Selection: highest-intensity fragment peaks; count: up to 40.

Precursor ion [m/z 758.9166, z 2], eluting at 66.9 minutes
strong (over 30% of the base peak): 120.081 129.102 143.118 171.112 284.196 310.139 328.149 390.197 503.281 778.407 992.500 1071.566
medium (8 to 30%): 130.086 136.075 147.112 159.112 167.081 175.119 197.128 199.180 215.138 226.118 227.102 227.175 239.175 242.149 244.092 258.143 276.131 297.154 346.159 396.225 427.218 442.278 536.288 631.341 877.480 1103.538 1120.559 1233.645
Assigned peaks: 147.112 is y1 +K | 390.197 is y3 +NE | 503.281 is y4 +I | 631.341 is y5 +Q | 778.407 is y6 +F | 877.480 is y7 +V | 992.500 is y8 +D | 1120.559 is y9 +Q | 1233.645 is y10 +L | 171.112 is b2 +VA | 284.196 is b3 +L | 129.102 is y1-H2O | 130.086 is y1-NH3 | 258.143 is y2-H2O | 1103.538 is y9-NH3 | 143.118 is a2 | 199.180 is int(LL-CO) | 227.175 is int(LL) | 242.149 is int(LQ) | 244.092 is int(QD) | 276.131 is int(FQ) | 120.081 is imm F
Possible sequences:
1) VALLQDVFQINEK (very likely, 90%)
Elemental formula: C69H113N17O21
Precursor mass error: -7.3 ppm
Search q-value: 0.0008
Organism: Phaeodactylum tricornutum
Precursor neutral mass: 1515.819 Da
Order not shown by the fragments: V1-A2, N11-E12

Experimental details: Species: Phaeodactylum tricornutum. Recorded for this sample: material: cells. Peptides were generated by digestion with trypsin. For these measurements the instrument was Q Exactive Plus.